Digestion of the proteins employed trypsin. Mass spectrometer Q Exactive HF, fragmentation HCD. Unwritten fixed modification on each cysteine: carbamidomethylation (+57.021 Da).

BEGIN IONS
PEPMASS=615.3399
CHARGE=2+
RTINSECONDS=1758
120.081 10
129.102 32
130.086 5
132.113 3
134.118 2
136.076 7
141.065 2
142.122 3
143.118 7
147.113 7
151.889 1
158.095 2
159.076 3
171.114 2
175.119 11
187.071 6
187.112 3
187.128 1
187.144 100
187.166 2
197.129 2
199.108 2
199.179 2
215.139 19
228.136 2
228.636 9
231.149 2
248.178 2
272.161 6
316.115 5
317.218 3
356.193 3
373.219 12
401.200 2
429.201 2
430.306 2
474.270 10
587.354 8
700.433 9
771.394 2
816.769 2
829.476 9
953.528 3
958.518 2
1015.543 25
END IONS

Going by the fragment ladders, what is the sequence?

Neutral mass 1228.665 Da (precursor m/z 615.3399, 2+).

Take water plus a proton (19.018) as the start and read the y series from the C-terminus:
y1 175.119: +156.101 = R
y3 373.219: +198.100 = a gap consistent with P + T
y4 474.270: +101.051 = T
y5 587.354: +113.084 = L/I
y6 700.433: +113.079 = L/I
y7 829.476: +129.043 = E
y8 958.518: +129.042 = E
y9 1015.543: +57.025 = G
Last y -> MH+ (whole peptide): 214.13 = a gap consistent with L/I + T

b series from the N-terminal end, starting value H+ (1.007):
b2 215.139: +214.132 = a gap consistent with L/I + T
b3 272.161: +57.022 = G
b4 401.200: +129.039 = E

What the steps support is [214.132]GEELLT[198.100]R; they leave the rest open. L stands for leucine or isoleucine, which have the same mass.

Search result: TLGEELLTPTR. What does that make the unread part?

- TL: calculated 214.132, observed 214.132
- PT: calculated 198.100, observed 198.100
Calculated mass 1228.666 Da; observed 1228.665 Da.

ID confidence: 99%
Annotated peaks: {"187.144": "a2", "1015.543": "y9", "215.139": "b2", "373.219": "y3", "175.119": "y1", "474.270": "y4", "700.433": "y6", "829.476": "y7", "587.354": "y5", "143.118": "internal-LG-28", "272.161": "b3", "187.071": "internal-GE", "316.115": "internal-GEE", "356.193": "y3-17", "159.076": "internal-GE-28", "171.114": "internal-LG", "958.518": "y8", "158.095": "y1-17", "429.201": "internal-LGEE", "401.200": "b4", "199.108": "internal-TP", "197.129": "b2-18"}